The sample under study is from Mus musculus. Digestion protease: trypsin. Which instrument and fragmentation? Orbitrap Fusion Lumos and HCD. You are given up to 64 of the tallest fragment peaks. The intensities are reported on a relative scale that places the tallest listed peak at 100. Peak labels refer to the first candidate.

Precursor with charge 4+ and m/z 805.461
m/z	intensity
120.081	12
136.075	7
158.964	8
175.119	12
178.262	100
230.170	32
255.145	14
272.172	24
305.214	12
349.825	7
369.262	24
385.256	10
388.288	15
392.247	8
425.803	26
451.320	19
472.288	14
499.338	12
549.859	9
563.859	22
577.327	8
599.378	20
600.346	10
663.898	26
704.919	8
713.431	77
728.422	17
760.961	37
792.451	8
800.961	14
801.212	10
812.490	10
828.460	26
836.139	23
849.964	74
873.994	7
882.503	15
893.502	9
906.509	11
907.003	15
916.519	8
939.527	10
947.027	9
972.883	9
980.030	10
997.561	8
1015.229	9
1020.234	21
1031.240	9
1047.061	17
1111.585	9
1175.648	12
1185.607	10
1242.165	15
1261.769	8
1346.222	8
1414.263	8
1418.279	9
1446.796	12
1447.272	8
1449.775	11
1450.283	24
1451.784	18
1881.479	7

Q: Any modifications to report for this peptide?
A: Yep: a TMTpro tag on the N-terminus, a TMTpro tag on K1 and a TMTpro tag on K12.

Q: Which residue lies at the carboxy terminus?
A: Arginine, R.

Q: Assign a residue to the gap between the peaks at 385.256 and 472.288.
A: The two peaks differ by 87.032; this matches serine (S), residue mass 87.032.

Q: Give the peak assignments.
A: 120.081 imm F, 175.119 y1, 255.145 y2-NH3, 272.172 y2, 305.214 tag ion, 369.262 b1²⁺, 385.256 y3, 425.803 b2²⁺, 472.288 y4, 499.338 b3²⁺, 563.859 b4²⁺, 599.378 b5²⁺, 600.346 y5, 663.898 b6²⁺, 713.431 y6, 728.422 b7²⁺, 760.961 y10²⁺, 792.451 b8²⁺, 800.961 precursor-H2O⁴⁺, 801.212 precursor-NH3⁴⁺, 828.460 y7, 836.139 b13³⁺, 849.964 b9²⁺, 873.994 y12-NH3²⁺, 882.503 y12²⁺, 906.509 b10²⁺, 907.003 b10²⁺ iso1, 916.519 b15³⁺, 947.027 y13²⁺, 980.030 b11²⁺, 1047.061 y15²⁺, 1111.585 y16²⁺

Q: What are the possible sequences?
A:
* [+304.2071]-K[+304.2071]LFEAEEQDLFK[+304.2071]DIQSLPR [0.99]

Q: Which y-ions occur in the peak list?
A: y1, y2, y3, y4, y5, y6, y7, y10, y12, y13, y15 and y16.

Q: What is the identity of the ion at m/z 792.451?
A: Identity of m/z 792.451: b8²⁺ - the first 8 residues (KLFEAEEQ), charge 2+.